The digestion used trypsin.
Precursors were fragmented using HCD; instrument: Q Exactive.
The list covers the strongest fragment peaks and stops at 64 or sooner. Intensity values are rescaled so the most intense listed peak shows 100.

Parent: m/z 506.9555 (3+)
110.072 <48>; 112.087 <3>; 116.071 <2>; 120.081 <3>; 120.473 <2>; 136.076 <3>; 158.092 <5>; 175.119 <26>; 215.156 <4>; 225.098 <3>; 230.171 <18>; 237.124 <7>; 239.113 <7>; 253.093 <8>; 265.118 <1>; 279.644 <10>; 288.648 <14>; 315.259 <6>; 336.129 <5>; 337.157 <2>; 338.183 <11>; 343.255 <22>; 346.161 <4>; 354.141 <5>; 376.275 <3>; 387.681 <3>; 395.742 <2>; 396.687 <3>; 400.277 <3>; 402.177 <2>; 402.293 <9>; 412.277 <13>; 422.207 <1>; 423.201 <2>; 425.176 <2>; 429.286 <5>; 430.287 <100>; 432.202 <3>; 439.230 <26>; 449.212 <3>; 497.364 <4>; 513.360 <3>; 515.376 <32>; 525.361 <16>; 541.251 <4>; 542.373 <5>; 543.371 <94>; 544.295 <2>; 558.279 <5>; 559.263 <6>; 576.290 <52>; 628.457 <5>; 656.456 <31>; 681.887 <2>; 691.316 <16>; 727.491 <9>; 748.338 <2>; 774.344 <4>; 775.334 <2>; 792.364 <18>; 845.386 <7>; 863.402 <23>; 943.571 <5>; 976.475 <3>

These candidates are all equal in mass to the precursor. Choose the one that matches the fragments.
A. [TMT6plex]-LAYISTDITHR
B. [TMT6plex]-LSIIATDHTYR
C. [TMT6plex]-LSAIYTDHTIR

Candidate B. A count of matched b and y ions gives 2 for A, 17 for B and 3 for C.

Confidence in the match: very high
Fragment matches: 175.119 (y1); 338.183 (y2); 439.230 (y3); 576.290 (y4); 288.648 (y4^2+); 691.316 (y5); 346.161 (y5^2+); 792.364 (y6); 396.687 (y6^2+); 863.402 (y7); 432.202 (y7^2+); 343.255 (b1); 430.287 (b2); 543.371 (b3); 656.456 (b4); 727.491 (b5); 943.571 (b7); 158.092 (y1-NH3); 422.207 (y3-NH3); 558.279 (y4-H2O); 559.263 (y4-NH3); 279.644 (y4-H2O^2+); 337.157 (y5-H2O^2+); 775.334 (y6-NH3); 387.681 (y6-H2O^2+); 845.386 (y7-H2O); 423.201 (y7-H2O^2+); 412.277 (b2-H2O); 525.361 (b3-H2O); 315.259 (a1); 402.293 (a2); 515.376 (a3); 628.457 (a4); 225.098 (internal DH-CO); 237.124 (internal TY-CO); 239.113 (internal HT); 253.093 (internal DH); 265.118 (internal TY); 336.129 (internal TDH-H2O); 354.141 (internal TDH); 402.177 (internal HTY); 425.176 (internal ATDH); 110.072 (Imm-H); 112.087 (Imm-R-NH3); 136.076 (Imm-Y); 230.171 (intact tag)